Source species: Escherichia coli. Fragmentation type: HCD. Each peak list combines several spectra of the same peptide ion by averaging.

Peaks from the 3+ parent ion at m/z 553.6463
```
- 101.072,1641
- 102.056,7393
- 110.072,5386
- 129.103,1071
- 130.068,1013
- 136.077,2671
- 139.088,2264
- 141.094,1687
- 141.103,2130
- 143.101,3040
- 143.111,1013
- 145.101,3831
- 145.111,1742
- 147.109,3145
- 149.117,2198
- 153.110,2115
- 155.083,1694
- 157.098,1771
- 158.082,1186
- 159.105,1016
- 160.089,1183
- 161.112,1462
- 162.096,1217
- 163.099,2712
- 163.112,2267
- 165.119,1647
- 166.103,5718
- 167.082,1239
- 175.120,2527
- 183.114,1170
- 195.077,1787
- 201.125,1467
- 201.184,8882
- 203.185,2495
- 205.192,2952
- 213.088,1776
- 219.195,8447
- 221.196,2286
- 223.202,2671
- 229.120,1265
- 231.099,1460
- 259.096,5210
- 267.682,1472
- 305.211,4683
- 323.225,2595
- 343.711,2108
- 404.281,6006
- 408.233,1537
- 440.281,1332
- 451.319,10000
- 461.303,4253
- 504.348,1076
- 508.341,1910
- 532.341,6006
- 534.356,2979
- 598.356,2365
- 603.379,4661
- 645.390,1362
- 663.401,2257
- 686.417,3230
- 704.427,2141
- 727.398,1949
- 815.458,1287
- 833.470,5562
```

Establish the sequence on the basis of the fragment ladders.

From precursor m/z 553.6463 and charge 3+, the neutral mass comes to 1657.917 Da.

Take water plus a proton (19.018) as the start and read the y series from the C-terminus:
y1 451.319: +432.301 = K(+304.21)
y2 598.356: +147.037 = M(+15.99)
y3 727.398: +129.042 = E
What is left from the last y ion to MH+: 931.53 = unidentified residues

The b series goes from the N-terminus, and its starting value is a proton (1.007):
b1 404.281: +403.274 = V with the terminal +304.21
b2 461.303: +57.022 = G
b3 532.341: +71.038 = A
b4 603.379: +71.038 = A
b5 704.427: +101.048 = T
b6 833.470: +129.043 = E

Across the two ladders, b 833.470 to the complement of y 727.398: 99.06 = V

Spectrum assigned to (+304.21)-VGAATEVEM(+15.99)K(+304.21) (calc. 1657.917 Da).

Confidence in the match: 99%
Peaks accounted for:
ion	m/z
Imm-E	102.056
tag ion	305.211
b1	404.281
y1	451.319
b2	461.303
a3	504.348
b3	532.341
y2-CH4SO	534.356
y2	598.356
b4	603.379
y3-CH4SO	663.401
b5-H2O	686.417
b5	704.427
y3	727.398
b6-H2O	815.458
b6	833.470